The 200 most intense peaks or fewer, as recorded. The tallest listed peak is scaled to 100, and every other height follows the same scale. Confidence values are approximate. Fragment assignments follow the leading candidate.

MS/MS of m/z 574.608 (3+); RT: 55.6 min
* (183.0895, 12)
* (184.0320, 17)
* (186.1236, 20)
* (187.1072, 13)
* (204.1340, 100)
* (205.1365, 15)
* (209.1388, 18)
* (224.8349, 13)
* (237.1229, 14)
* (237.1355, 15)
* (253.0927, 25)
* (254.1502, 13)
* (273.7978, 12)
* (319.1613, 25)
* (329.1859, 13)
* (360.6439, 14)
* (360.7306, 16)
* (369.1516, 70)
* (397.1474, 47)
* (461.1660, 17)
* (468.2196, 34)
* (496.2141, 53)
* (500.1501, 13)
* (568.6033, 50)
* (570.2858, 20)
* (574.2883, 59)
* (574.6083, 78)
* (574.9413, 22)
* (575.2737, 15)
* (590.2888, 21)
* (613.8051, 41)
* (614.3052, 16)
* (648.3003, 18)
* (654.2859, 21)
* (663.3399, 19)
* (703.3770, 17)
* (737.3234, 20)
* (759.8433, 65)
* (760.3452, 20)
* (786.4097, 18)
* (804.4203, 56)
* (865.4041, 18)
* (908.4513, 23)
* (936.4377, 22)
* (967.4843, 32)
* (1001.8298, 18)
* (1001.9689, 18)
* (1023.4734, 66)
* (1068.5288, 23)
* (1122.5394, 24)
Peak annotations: [(204.1340, "y2"), (319.1613, "y3"), (590.2888, "y5"), (703.3770, "y6"), (804.4203, "y7"), (967.4843, "y8"), (1068.5288, "y9"), (570.2858, "y10(2+)"), (613.8051, "y11(2+)"), (663.3399, "y12(2+)"), (397.1474, "b4"), (496.2141, "b5"), (654.2859, "b7"), (759.8433, "b14(2+)"), (186.1236, "y2-H2O"), (187.1072, "y2-NH3"), (786.4097, "y7-H2O"), (1122.5394, "y10-NH3"), (737.3234, "b8-H2O"), (369.1516, "a4"), (468.2196, "a5"), (568.6033, "prec-H2O(3+)"), (574.6083, "prec(3+)"), (209.1388, "int HV-CO"), (237.1355, "int HV"), (253.0927, "int DH"), (205.1365, "y2 isotope"), (574.9413, "prec(3+) isotope"), (575.2737, "prec(3+) 2nd isotope"), (614.3052, "y11(2+) isotope"), (760.3452, "b14(2+) isotope")]
Proposed peptide: GSDHVSATYTLRDDGK
ID confidence: 0.99
Modified residues: none
Protein match: Outer membrane lipoprotein Blc (blc, Q8KBG4)
Organism: Chlorobaculum tepidum
Stretches of unproven order: G1-H4, R12-D13, G15-K16

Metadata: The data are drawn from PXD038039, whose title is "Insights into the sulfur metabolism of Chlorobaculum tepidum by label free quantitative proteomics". Sample organism: Chlorobaculum tepidum TLS. Sample conditions: material: whole cell lysate; time: 20 hours post incubation. Digestion was done with trypsin. Fragmentation mode: HCD.